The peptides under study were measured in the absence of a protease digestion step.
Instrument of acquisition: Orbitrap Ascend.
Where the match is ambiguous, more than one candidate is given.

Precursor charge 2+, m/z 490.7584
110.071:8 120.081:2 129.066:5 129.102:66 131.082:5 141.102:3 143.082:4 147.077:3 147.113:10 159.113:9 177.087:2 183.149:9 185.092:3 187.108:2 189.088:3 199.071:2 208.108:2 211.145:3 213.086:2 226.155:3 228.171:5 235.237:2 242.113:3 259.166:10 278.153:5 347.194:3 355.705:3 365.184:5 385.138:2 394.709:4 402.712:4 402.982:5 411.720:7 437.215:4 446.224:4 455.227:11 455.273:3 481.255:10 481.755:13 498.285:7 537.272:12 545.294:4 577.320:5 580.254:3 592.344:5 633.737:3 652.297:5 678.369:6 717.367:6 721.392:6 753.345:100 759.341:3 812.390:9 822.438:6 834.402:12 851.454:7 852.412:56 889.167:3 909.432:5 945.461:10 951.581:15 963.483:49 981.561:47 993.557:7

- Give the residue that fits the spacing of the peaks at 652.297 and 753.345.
  Here the gap is 101.048, a match for threonine (T) with its residue mass of 101.048.

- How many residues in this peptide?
  Length: 9 residues.

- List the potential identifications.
  KVTDTASMK (99%)

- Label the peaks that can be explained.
  129.102 → y1-H2O
147.113 → y1
211.145 → b2-NH3
228.171 → b2
278.153 → y2
365.184 → y3
481.755 → precursor-H2O++
537.272 → y5
545.294 → b5
652.297 → y6
753.345 → y7
834.402 → b8
852.412 → y8

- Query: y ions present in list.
  y1, y2, y3, y5, y6, y7 and y8.

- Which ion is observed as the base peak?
  What appears at m/z 753.345 is y7, namely the last 7 residues (TDTASMK), charge 1+.

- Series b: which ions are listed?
  b2, b5 and b8.

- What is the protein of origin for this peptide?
  Phospholipase B-like 1 (PLBD1, Q6P4A8), residues 443 to 451.